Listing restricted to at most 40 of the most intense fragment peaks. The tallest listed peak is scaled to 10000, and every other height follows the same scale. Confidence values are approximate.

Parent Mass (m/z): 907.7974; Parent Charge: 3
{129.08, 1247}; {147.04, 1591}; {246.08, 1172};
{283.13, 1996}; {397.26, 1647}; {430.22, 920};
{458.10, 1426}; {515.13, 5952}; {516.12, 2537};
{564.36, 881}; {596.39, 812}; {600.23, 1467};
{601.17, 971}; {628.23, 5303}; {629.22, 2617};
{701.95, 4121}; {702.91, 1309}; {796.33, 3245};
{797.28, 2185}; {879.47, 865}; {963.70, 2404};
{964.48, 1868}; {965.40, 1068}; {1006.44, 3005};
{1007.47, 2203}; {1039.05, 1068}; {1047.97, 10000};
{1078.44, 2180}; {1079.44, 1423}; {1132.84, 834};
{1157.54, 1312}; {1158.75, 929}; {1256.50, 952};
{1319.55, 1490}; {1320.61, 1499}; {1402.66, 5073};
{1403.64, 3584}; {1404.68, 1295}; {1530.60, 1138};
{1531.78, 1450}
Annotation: [(147.04, "y1"), (246.08, "y2"), (1006.44, "y8"), (1402.66, "y12"), (701.95, "y12++"), (1530.60, "y14"), (879.47, "y16++"), (963.70, "y18++"), (1047.97, "y20++"), (1132.84, "y22++"), (458.10, "b3"), (515.13, "b4"), (628.23, "b5"), (796.33, "b7"), (1078.44, "b10"), (596.39, "b11++"), (1319.55, "b13"), (129.08, "y1-H2O"), (430.22, "a3"), (600.23, "a5"), (516.12, "b4 isotope"), (629.22, "b5 isotope"), (1007.47, "y8 isotope"), (1079.44, "b10 isotope"), (1320.61, "b13 isotope"), (1403.64, "y12 isotope")]
Possible identities:
#1 (+42.01)-MFHGIPAPANIGAPGNKPELYEEVK | 0.90
Molecular formula: C124H189N31O36S; Theoretical neutral mass: 2720.3632 Da; Matched intensity: 78%; Bonds covered: 11 of 24; From protein: Vacuolar protein sorting-associated protein 28 homolog (vps28.S, Q7T0W4); Protein's organism: Xenopus laevis

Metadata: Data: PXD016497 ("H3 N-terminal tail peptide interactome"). Sampled organism(s): Xenopus laevis. Recorded for this sample: material: egg extract; extract: biotinylated H3.3 N-terminal tail peptide pull-down, streptavidin beads. The sample was digested using trypsin. Acquired on Orbitrap Fusion with HCD. Low-resolution MS/MS; allow 0.5 m/z on fragment masses.